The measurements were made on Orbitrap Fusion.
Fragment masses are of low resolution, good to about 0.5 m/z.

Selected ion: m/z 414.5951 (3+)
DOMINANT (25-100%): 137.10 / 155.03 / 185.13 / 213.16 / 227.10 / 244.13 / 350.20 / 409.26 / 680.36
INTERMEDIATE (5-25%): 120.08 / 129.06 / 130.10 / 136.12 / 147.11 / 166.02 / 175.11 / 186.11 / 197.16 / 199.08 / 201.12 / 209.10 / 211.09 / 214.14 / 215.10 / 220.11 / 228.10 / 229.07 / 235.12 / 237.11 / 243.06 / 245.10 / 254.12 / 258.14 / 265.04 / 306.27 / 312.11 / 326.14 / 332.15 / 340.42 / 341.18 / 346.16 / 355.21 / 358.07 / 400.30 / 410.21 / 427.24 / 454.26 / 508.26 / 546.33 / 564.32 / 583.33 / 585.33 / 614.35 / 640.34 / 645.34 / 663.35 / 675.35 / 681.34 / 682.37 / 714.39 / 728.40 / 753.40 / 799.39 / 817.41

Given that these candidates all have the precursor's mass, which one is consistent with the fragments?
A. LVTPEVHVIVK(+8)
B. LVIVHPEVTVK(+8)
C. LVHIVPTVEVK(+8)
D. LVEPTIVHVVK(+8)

B. Matched fragment ions of the b and y series: 3 for A, 12 for B, 7 for C and 3 for D.

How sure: confident
Annotated peaks: y1 +K(+8) at 155.03 | y2 +V at 254.12 | y3 +T at 355.21 | y4 +V at 454.26 | y5 +E at 583.33 | y6 +P at 680.36 | y7 +H at 817.41 | y7++ at 409.26 | b2 +LV at 213.16 | b3 +I at 326.14 | y1-H2O at 137.10 | y2-NH3 at 237.11 | y6-NH3 at 663.35 | y7-H2O at 799.39 | y7-H2O++ at 400.30 | a2 at 185.13 | y6 iso1 at 681.34